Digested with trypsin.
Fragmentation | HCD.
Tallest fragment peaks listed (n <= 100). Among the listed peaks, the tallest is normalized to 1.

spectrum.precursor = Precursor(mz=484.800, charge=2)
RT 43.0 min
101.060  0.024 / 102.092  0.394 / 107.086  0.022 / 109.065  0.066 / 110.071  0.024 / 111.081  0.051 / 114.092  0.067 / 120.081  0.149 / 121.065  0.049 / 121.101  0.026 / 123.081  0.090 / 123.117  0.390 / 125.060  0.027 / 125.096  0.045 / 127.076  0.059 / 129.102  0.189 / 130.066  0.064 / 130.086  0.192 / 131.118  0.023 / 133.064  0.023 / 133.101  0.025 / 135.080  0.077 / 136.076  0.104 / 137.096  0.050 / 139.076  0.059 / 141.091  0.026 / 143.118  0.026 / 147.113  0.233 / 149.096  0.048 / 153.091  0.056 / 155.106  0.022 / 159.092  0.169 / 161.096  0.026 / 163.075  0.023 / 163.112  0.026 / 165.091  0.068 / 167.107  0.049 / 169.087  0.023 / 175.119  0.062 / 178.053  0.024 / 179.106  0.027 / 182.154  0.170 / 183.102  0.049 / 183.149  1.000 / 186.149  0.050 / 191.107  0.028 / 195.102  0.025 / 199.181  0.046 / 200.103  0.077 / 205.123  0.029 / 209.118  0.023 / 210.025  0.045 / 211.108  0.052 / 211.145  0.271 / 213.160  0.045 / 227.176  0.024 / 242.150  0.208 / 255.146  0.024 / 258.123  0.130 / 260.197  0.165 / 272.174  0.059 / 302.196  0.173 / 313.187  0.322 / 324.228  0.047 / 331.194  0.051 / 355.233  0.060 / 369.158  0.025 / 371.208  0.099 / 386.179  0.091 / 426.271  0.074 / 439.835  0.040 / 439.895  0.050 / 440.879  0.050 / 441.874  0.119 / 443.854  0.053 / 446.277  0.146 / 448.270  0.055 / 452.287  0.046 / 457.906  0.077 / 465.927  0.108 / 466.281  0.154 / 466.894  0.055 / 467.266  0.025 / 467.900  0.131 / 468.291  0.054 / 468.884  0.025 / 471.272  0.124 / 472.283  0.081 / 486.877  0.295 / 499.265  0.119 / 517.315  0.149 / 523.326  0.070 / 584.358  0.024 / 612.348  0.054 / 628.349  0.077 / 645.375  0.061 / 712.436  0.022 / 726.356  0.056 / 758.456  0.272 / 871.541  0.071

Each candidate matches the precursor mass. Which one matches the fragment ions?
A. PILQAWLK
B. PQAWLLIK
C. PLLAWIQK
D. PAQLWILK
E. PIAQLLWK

A, i.e. PILQAWLK. Matched b and y ions stand at 11 for A, 3 for B, 6 for C, 3 for D and 6 for E.

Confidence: near certain, 99%
Fragment ions: y1-H2O at 129.10, y1-NH3 at 130.09, y1 at 147.11, Imm-W at 159.09, a2 at 183.15, b2 at 211.15, y2 at 260.20, int LQA at 313.19, b3 at 324.23, int ILQ at 355.23, int AWL at 371.21, int ILQA at 426.27, y3 at 446.28, b4 at 452.29, int LQAW at 499.27, y4 at 517.32, b5 at 523.33, y5-NH3 at 628.35, y5 at 645.38, y6 at 758.46, y7 at 871.54